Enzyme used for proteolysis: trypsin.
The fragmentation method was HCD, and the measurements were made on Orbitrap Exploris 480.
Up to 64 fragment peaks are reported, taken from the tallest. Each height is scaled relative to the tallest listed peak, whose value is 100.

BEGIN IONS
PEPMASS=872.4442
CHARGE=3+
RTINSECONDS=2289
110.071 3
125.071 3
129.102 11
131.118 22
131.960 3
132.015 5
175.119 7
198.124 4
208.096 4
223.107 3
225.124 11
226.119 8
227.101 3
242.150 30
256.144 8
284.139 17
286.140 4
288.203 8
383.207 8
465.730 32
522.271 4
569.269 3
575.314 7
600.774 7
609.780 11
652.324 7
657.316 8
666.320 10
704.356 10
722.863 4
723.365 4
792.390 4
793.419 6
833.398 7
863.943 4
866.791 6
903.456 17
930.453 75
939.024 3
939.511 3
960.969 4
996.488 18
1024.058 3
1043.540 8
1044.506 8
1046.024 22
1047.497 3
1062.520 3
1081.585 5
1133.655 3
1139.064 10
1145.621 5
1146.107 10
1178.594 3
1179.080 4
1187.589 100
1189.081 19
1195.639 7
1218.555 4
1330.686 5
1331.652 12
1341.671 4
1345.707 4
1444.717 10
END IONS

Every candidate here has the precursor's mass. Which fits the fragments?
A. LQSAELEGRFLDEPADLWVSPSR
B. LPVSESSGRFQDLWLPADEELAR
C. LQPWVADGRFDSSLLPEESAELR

C, LQPWVADGRFDSSLLPEESAELR.

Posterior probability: 0.99
Peaks accounted for: 175.119 is y1 +R | 288.203 is y2 +L | 575.314 is y5 +SAE | 704.356 is y6 +E | 833.398 is y7 +E | 930.453 is y8 +P | 465.730 is y8(2+) | 1043.540 is y9 +L | 522.271 is y9(2+) | 1330.686 is y12 +SSL | 723.365 is y13(2+) +D | 903.456 is y16(2+) +GRF | 960.969 is y17(2+) +D | 996.488 is y18(2+) +A | 1046.024 is y19(2+) +V | 1139.064 is y20(2+) +W | 1187.589 is y21(2+) +P | 242.150 is b2 +LQ | 1179.080 is y21-NH3(2+) | 225.124 is b2-NH3 | 198.124 is int QP-CO | 226.119 is int QP | 227.101 is int PE | 256.144 is int PW-CO | 284.139 is int PW | 286.140 is int VAD | 383.207 is int PWV | 569.269 is int PWVAD